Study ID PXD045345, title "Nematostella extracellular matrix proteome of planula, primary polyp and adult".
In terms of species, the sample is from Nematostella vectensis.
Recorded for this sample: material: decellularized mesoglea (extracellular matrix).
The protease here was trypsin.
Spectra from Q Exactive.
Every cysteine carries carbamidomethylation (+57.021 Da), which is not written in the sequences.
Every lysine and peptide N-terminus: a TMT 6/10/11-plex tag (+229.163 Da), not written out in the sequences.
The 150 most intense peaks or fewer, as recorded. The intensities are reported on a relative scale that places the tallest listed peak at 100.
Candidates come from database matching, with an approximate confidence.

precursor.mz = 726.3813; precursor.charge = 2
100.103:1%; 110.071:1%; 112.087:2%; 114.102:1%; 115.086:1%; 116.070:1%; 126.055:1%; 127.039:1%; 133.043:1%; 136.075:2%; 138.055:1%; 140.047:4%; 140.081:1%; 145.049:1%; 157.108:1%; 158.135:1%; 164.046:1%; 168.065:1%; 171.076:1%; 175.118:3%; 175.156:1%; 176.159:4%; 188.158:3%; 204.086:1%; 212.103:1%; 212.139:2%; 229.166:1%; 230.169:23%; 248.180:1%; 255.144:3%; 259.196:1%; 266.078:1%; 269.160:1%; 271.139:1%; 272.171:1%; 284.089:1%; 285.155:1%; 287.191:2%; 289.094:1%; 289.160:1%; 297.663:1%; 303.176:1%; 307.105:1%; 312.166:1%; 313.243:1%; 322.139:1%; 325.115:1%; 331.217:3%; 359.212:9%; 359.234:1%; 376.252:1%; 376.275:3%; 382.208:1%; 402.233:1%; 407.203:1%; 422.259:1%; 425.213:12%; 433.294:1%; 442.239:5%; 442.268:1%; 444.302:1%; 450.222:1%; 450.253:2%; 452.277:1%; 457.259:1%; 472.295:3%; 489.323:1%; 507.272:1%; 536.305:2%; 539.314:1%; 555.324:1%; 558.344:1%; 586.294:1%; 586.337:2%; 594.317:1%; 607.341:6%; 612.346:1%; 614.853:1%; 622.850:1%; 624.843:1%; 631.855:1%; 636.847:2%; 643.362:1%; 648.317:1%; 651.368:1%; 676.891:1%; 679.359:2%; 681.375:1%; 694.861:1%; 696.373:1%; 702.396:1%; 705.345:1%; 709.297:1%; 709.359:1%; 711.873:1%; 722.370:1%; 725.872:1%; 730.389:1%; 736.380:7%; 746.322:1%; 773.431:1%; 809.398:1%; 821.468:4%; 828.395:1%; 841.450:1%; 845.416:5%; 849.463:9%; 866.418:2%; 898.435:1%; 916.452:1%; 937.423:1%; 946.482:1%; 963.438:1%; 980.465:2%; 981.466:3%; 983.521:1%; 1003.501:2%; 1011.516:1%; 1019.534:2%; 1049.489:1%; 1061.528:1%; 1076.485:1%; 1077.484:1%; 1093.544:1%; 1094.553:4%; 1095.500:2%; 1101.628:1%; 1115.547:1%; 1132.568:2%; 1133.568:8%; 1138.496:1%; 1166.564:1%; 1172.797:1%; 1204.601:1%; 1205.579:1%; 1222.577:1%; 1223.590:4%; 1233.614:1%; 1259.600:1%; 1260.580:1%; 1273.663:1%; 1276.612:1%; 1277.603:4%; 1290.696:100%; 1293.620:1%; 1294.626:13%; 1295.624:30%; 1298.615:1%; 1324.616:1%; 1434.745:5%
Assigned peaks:
* 376.275 = y1 +K
* 536.305 = y2 +C
* 607.341 = y3 +A
* 722.370 = y4 +D
* 809.398 = y5 +S
* 866.418 = y6 +G
* 980.465 = y7 +N
* 1093.544 = y8 +L
* 359.212 = b1 +E
* 472.295 = b2 +L
* 586.337 = b3 +N
* 643.362 = b4 +G
* 730.389 = b5 +S
* 845.416 = b6 +D
* 916.452 = b7 +A
* 1076.485 = b8 +C
* 705.345 = y4-NH3
* 963.438 = y7-NH3
* 828.395 = b6-NH3
* 331.217 = a1
* 444.302 = a2
* 558.344 = a3
* 702.396 = a5
* 133.043 = imm(C(cam))
* 230.169 = cleaved tag
Likeliest peptide: ELNGSDACK
Estimated probability: 90%
Calculated monoisotopic mass: 1450.7492 Da
Precursor error: -0.8 ppm
Bond coverage: 8 of 8
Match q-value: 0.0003
Protein: Rho GTPase-activating protein 5 (NEMVEDRAFT_v1g240750, A7RUA5)
Position in protein: 310-318
Taxon: Nematostella vectensis
Neutral mass: 1450.748 Da
Order not fixed by the main ion series: none